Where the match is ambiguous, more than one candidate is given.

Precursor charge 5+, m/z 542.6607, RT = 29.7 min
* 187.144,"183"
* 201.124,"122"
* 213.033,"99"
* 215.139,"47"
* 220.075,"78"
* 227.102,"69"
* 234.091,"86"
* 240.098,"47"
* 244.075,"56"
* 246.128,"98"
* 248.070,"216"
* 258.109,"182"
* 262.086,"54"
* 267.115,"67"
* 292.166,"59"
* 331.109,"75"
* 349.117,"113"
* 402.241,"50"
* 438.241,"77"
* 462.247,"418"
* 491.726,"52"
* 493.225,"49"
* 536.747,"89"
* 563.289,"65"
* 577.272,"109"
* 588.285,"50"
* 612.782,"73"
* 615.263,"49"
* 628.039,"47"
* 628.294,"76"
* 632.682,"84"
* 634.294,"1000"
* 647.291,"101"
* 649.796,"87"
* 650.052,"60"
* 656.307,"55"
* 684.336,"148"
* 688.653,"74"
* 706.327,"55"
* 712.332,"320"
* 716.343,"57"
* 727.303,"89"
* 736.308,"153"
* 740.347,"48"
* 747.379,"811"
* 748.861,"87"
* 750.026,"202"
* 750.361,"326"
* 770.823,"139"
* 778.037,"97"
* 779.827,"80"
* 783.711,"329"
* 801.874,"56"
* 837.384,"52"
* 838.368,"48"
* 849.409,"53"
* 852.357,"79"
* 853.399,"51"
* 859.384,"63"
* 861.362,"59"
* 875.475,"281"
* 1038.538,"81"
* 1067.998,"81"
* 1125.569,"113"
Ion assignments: {"462.247": "y(3)+", "577.272": "y(4)+", "634.294": "y(5)+", "747.379": "y(6)+", "875.475": "y(7)+", "438.241": "y(7)++", "1038.538": "y(8)+", "1125.569": "y(9)+", "563.289": "y(9)++", "684.336": "y(12)++", "748.861": "y(13)++", "688.653": "y(17)+++", "1067.998": "y(18)++", "712.332": "y(18)+++", "783.711": "y(20)+++", "201.124": "b(2)+", "740.347": "y(13)-NH3++", "187.144": "internal TI-CO", "215.139": "internal TI", "220.075": "internal SC(+57.02)-CO", "234.091": "internal C(+57.02)T-CO", "244.075": "internal C(+57.02)T-H2O", "248.070": "internal SC(+57.02)", "262.086": "internal C(+57.02)T", "292.166": "internal YK", "331.109": "internal SC(+57.02)T-H2O", "349.117": "internal SC(+57.02)T"}
Peptide call: ISC(+57.02)TIANRC(+57.02)HEGGQSYKIGDTWR, probability 0.99
PTMs: carbamidomethylation on C3 and carbamidomethylation on C9; Chemical formula: C113H177N37O37S2; Calculated mass: 2708.2548 Da; Share of listed intensity explained: 62%; Backbone bonds with an ion: 13 of 22; Protein match: Fibronectin (FN1, P02751); Residues: 133-155; Precursor neutral mass: 2708.267 Da

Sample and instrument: The sample was obtained from Homo sapiens. The sample: strain: primary adipose-derived stem cells; medium: StemPro E8 serum- and albumin-free medium; time: 24 h preconditioning; method: nanoUPLC C18 reversed phase, Q Exactive Plus, positive mode, label-free. The protein sample was treated with trypsin for digestion. Ions fragmented via HCD.